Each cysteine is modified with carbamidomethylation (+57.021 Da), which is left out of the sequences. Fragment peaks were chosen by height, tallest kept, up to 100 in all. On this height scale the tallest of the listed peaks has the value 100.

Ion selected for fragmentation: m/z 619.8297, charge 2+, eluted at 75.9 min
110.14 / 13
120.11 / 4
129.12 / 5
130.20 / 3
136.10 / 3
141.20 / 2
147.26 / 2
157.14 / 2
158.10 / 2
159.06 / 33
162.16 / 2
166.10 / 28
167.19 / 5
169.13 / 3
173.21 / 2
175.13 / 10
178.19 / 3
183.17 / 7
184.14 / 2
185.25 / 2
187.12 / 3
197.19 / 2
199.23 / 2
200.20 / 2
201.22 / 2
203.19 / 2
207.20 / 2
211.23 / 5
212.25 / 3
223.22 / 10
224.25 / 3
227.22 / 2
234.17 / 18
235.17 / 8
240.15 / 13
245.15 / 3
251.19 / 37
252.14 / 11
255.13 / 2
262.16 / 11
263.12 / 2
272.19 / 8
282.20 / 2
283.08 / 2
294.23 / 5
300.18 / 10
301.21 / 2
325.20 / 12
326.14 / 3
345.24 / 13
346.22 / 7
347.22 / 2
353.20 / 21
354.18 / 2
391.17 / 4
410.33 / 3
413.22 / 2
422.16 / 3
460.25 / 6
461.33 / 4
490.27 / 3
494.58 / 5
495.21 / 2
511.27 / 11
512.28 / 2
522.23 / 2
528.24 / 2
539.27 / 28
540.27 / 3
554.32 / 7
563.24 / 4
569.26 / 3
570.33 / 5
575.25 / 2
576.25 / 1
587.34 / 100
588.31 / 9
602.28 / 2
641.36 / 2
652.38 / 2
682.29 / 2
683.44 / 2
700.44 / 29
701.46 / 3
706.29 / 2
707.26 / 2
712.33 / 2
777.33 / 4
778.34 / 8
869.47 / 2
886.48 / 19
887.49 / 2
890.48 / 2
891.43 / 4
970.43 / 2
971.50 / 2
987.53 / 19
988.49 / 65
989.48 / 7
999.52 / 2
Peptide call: (-17.03)-QQIWLPVESR - 99%
Modifications: cyclisation to pyroglutamate on the N-terminus | Elemental formula: C57H87N15O16 | Monoisotopic mass: 1237.6455 Da | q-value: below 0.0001 | Stretches of unproven order: Q1-Q2
Peak annotations:
  158.10 y1-NH3
  159.06 immonium W
  175.13 y1
  223.22 b2-NH3
  240.15 b2
  245.15 y2-NH3
  262.16 y2
  325.20 a3
  353.20 b3
  354.18 b3 13C
  391.17 y3
  490.27 y4
  511.27 a4
  539.27 b4
  540.27 b4 13C
  569.26 y5-H2O
  570.33 y5-NH3
  587.34 y5
  588.31 y5 13C
  652.38 b5
  700.44 y6
  701.46 y6 13C
  886.48 y7
  887.49 y7 13C

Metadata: The specimen is from Salmonella phage SPN3US. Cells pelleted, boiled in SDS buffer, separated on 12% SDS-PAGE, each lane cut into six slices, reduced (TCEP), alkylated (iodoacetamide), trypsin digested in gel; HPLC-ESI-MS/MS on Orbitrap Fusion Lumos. The proteins underwent trypsin digestion. Mass spectrometer used: Orbitrap Fusion Lumos. Fragment masses are of low resolution, good to about 0.5 m/z.